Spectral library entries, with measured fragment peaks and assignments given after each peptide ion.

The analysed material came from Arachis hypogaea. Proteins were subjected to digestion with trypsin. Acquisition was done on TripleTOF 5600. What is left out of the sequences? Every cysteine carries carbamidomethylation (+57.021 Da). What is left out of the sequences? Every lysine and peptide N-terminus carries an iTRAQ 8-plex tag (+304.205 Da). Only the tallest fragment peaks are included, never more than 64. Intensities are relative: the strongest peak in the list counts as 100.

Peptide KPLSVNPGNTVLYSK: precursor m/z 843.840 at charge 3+
139.0858	17.0
141.0911	17.9
141.1016	15.7
143.0990	42.0
145.0987	27.6
145.1108	25.4
147.1076	19.1
161.1107	21.5
163.1049	26.5
183.1515	14.5
201.1828	100.0
203.1797	16.8
205.1887	14.7
219.1915	59.9
219.2033	18.9
221.1926	15.9
223.2006	15.7
269.1224	41.2 (internal-NPG)
280.1633	13.7
302.1558	19.1
305.2088	50.7
320.1678	13.9
352.1704	14.7
369.2410	17.8
370.1703	21.9 (internal-PGNT)
418.2958	19.0
434.2525	15.0
434.2710	16.0
451.3073	39.9
451.3218	38.9 (y1)
511.2887	14.1 (internal-PLSVN)
538.3382	41.9
538.3552	49.2 (y2)
548.2351	14.8
701.4151	96.7 (y3)
724.4110	16.8
734.3750	17.1
737.4930	77.9
737.5055	55.6 (b1)
737.5228	87.2
814.4828	50.5
814.5062	40.9 (y4)
815.5264	26.2
858.5133	18.9 (b11^2)
943.5707	19.0
947.6536	16.7 (b3)
1014.6168	23.1 (y6)
1016.6595	18.2
1016.6639	14.1 (b4-H2O)
1029.5994	15.7
1034.6697	27.3 (b4)
1114.0669	14.5
1133.7455	15.7 (b5)
1247.7664	23.3
1247.7933	75.7 (b6)
1247.8257	26.2
1282.7156	22.4 (y9)
1283.7526	23.8
1402.8610	20.2
1515.8885	19.8 (b9)
1599.9597	20.5 (b10-NH3)
1616.9282	16.9 (b10)
1685.8522	27.0
1698.0027	16.4 (b11-H2O)
Confidence: 0.99

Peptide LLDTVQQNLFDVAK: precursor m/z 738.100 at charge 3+
143.1030	10.9
145.1022	9.3
145.1121	5.9
147.1099	5.9
200.1418	7.4 (internal-VQ-CO)
201.1849	27.8
203.1850	7.9
215.1177	7.3
219.1937	24.4
221.1942	7.7
226.0842	6.3
228.1367	11.0 (internal-VQ)
239.1185	5.6
240.1006	9.8
243.1118	14.5
254.1543	5.9
257.0986	5.8
257.1292	12.7
259.0959	37.7
263.1068	6.5
305.2125	13.4 (cleaved tag)
337.1175	7.6
353.1577	11.8
354.1417	15.5
356.1964	7.4 (internal-VQQ)
371.1733	10.9
374.1234	12.7
418.2982	54.5 (b1)
445.1563	5.9
451.3206	54.8 (y1)
502.1810	12.1
522.3566	100.0 (y2)
531.3808	32.0 (b2)
621.4242	30.4 (y3)
621.4496	6.3
646.4081	48.6 (b3)
689.3728	9.7
703.4233	6.4
703.4502	5.5
729.4373	25.1
729.4479	5.7 (b4-H2O)
729.4625	11.0
736.4517	50.9 (y4)
747.4570	60.4 (b4)
760.4043	9.6
802.5003	5.5
818.5360	5.6
828.5130	20.1 (b5-H2O)
828.5181	11.1
846.5248	6.5 (b5)
846.5300	88.1
847.5059	6.0
873.4948	19.9
883.5176	65.8 (y5)
974.5887	59.7 (b6)
996.6038	9.1 (y6)
1102.6300	9.9
1102.6361	10.0 (b7)
1102.6633	11.2
1199.6562	5.7 (b8-NH3)
1216.6602	11.7
1216.6864	23.4 (b8)
1216.7001	22.5
1329.7732	44.2 (b9)
Confidence: 0.99